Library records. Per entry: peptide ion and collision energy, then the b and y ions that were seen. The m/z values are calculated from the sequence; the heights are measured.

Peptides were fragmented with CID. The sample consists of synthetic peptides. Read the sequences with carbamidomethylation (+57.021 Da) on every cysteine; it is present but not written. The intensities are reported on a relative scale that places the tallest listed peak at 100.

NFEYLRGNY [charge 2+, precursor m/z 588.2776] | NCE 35
1. 182.081|6 = y1
2. 255.127|1 = y4 2+
3. 262.119|48 = b2
4. 296.124|2 = y2
5. 353.146|10 = y3
6. 391.161|40 = b3
7. 393.201|1 = y6 2+
8. 412.208|1 = b6 2+
9. 457.722|2 = y7 2+
10. 497.741|23 = b8 2+
11. 509.247|40 = y4
12. 531.256|17 = y8 2+
13. 554.225|20 = b4
14. 622.331|42 = y5
15. 667.309|15 = b5
16. 785.394|75 = y6
17. 823.410|28 = b6
18. 880.431|4 = b7
19. 914.437|100 = y7
20. 994.474|16 = b8
21. 1061.505|1 = y8

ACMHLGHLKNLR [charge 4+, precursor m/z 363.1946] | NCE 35
1. 175.119|1 = y1
2. 177.452|1 = y4 3+
3. 215.147|6 = y5 3+
4. 232.075|6 = b2
5. 250.591|3 = b4 2+
6. 260.833|1 = y6 3+
7. 265.674|1 = y4 2+
8. 288.203|1 = y2
9. 307.133|1 = b5 2+
10. 307.479|1 = b8 3+
11. 317.535|5 = y8 3+
12. 322.216|5 = y5 2+
13. 350.177|6 = b9 3+
14. 388.192|1 = b10 3+
15. 390.746|3 = y6 2+
16. 402.246|8 = y3
17. 404.173|3 = b7 2+
18. 406.901|100 = y10 3+
19. 419.256|9 = y7 2+
20. 460.245|48 = y11 3+
21. 460.715|86 = b8 2+
22. 475.798|18 = y8 2+
23. 500.174|2 = b4
24. 524.763|1 = b9 2+
25. 530.341|2 = y4
26. 544.328|10 = y9 2+
27. 581.784|1 = b10 2+
28. 609.848|1 = y10 2+
29. 613.258|1 = b5
30. 638.326|1 = b11 2+
31. 643.425|1 = y5
32. 670.280|1 = b6
33. 689.863|1 = y11 2+
34. 780.484|1 = y6
35. 807.339|1 = b7
36. 837.505|1 = y7
37. 920.423|1 = b8

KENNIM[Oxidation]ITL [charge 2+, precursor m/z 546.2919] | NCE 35
1. 233.150|22 = y2
2. 258.145|1 = b2
3. 300.161|1 = b5 2+
4. 346.234|8 = y3
5. 372.188|1 = b3
6. 373.679|1 = b6 2+
7. 430.221|4 = b7 2+
8. 480.745|100 = b8 2+
9. 486.231|2 = b4
10. 493.269|27 = y4
11. 599.315|27 = b5
12. 606.353|2 = y5
13. 720.396|1 = y6
14. 746.350|19 = b6
15. 834.439|1 = y7
16. 859.434|50 = b7
17. 960.482|14 = b8
18. 963.482|1 = y8

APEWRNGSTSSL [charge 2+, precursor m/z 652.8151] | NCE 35
1. 219.134|12 = y2
2. 298.140|17 = b3
3. 306.166|5 = y3
4. 406.196|2 = b7 2+
5. 407.214|11 = y4
6. 411.209|1 = y8 2+
7. 449.712|6 = b8 2+
8. 484.219|11 = b4
9. 494.246|13 = y5
10. 500.236|6 = b9 2+
11. 504.249|7 = y9 2+
12. 543.752|18 = b10 2+
13. 551.267|28 = y6
14. 568.770|10 = y10 2+
15. 587.268|69 = b11 2+
16. 617.297|100 = y11 2+
17. 640.320|32 = b5
18. 665.310|3 = y7
19. 754.363|9 = b6
20. 811.385|14 = b7
21. 821.411|21 = y8
22. 898.417|16 = b8
23. 999.464|18 = b9
24. 1007.490|23 = y9
25. 1086.496|19 = b10
26. 1136.533|11 = y10
27. 1173.528|2 = b11
28. 1233.586|2 = y11

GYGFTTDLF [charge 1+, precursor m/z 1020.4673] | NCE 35
1. 425.182|3 = b4
2. 495.245|2 = y4
3. 526.230|5 = b5
4. 596.293|7 = y5
5. 627.277|5 = b6
6. 742.304|27 = b7
7. 743.361|4 = y6
8. 800.383|7 = y7
9. 855.388|100 = b8
10. 963.446|1 = y8